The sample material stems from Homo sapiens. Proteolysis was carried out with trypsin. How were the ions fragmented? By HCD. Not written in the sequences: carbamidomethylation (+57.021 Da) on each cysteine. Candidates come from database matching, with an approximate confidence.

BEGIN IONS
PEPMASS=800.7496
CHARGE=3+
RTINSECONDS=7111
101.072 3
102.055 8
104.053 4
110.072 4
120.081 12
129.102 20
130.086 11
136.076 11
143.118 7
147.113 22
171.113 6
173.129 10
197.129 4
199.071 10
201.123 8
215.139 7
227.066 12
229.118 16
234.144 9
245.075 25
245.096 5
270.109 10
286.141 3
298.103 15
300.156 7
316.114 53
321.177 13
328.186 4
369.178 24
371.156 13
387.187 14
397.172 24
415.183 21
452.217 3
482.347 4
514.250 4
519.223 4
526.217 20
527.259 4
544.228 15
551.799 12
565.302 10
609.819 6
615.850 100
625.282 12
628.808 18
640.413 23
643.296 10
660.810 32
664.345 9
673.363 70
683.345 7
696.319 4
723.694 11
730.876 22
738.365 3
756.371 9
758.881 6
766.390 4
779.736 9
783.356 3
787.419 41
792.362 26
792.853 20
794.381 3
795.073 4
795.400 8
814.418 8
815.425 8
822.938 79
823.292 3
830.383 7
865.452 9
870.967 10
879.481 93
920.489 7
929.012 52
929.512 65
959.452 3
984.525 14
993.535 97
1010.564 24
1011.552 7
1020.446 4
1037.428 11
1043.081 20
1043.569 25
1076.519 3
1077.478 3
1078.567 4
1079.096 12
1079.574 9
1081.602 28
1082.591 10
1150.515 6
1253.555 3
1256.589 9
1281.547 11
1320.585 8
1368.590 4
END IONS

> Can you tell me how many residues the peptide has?
A total of 21 residues.

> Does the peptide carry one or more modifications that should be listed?
Yes. Reportable: deamidation on N11.

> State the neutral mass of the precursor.
Computed: 2399.227 Da. Method: (m/z − 1.00728) × 3.

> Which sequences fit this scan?
1. EDAVEVLAIDN(deam)TSVRNRQIEK (0.95)

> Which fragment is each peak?
147.113 -> y1, 615.850 -> y10++, 673.363 -> y11++, 730.876 -> y12++, 787.419 -> y13++, 822.938 -> y14++, 879.481 -> y15++, 929.012 -> y16++, 993.535 -> y17++, 245.075 -> b2, 316.114 -> b3, 415.183 -> b4, 544.228 -> b5, 643.296 -> b6, 756.371 -> b7, 129.102 -> y1-H2O, 130.086 -> y1-NH3, 814.418 -> y14-NH3++, 870.967 -> y15-NH3++, 984.525 -> y17-H2O++, 227.066 -> b2-H2O, 298.103 -> b3-H2O, 397.172 -> b4-H2O, 526.217 -> b5-H2O, 625.282 -> b6-H2O, 738.365 -> b7-H2O, 102.055 -> a1, 387.187 -> a4, 795.073 -> prec-NH3+++, 143.118 -> internal AV-CO, 171.113 -> internal AV, 201.123 -> internal VE-CO, 229.118 -> internal VE, 286.141 -> internal DAV, 300.156 -> internal AVE, 328.186 -> internal VEV, 101.072 -> Imm-Q, 929.512 -> y16++ M+1

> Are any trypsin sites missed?
2, C-terminal to R15 and R17.